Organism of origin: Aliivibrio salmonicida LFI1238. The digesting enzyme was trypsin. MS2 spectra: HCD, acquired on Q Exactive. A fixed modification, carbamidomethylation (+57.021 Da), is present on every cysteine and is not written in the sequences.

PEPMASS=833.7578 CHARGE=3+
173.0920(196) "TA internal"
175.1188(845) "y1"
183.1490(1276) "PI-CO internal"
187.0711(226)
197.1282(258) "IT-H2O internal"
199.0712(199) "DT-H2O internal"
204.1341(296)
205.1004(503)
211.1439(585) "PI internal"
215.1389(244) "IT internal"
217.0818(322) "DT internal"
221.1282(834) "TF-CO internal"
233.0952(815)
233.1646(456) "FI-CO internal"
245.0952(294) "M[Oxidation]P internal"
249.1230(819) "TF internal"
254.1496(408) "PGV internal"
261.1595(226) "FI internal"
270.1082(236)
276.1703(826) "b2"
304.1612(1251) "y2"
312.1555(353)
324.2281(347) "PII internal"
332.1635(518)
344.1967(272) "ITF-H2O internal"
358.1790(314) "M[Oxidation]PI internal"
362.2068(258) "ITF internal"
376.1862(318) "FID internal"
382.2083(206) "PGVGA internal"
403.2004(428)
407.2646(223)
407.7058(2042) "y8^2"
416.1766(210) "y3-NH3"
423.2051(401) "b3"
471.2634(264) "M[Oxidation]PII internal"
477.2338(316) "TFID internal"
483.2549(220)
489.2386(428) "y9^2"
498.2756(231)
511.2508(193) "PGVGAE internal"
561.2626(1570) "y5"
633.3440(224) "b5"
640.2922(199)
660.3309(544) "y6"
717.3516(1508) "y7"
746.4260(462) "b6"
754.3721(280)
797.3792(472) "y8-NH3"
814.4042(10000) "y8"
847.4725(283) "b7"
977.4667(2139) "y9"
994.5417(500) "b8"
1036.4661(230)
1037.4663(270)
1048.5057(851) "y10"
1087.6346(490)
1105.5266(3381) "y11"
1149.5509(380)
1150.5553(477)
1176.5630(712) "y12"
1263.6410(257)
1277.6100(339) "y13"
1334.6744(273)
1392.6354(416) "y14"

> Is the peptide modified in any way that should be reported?
Yes, list oxidation on M3.

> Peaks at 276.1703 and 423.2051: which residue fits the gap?
Measured gap 147.0348 versus residue mass 147.0354: a match to methionine (M) with oxidation.

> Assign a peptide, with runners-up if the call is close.
FKM[Oxidation]PIITFIDTAGAYPGVGAEER (0.99)
Likely co-fragmented peptide: TMVAILENFQQADGK (2+, m/z 832.92): y2 204.1341, b2 233.0952, b3 332.1635, b4 403.2004, y9 1036.4661, y10 1149.5509